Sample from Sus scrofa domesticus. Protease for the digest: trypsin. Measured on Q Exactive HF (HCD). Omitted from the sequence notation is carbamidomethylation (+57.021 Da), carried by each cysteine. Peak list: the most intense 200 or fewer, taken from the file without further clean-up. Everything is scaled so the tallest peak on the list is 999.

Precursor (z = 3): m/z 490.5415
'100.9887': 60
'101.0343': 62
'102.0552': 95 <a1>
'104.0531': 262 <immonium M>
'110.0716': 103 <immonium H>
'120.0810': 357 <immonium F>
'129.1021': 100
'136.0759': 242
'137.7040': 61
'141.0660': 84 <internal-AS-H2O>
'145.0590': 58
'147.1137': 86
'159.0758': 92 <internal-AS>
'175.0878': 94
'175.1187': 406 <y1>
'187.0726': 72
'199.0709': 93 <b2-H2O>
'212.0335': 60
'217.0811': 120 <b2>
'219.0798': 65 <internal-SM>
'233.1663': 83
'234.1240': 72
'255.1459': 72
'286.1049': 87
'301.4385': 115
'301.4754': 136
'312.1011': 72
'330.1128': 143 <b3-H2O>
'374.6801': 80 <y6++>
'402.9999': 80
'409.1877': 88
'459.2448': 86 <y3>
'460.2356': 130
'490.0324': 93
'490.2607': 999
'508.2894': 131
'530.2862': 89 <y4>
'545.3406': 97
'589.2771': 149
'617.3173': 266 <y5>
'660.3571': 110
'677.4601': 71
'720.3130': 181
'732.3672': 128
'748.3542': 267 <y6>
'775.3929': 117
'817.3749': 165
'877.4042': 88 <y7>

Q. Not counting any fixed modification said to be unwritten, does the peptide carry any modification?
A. The answer is no.

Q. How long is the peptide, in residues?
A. A total of 13 residues.

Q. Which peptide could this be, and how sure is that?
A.
* ESMASSEMSAFHR (prob. 99%)

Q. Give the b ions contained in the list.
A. b2.

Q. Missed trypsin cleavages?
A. The peptide contains none.

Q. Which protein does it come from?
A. LIM domain-containing protein 1 (LIMD1, A0A4X1TBM5), residues 152 to 164 (not unique: other genes encoding it, 9).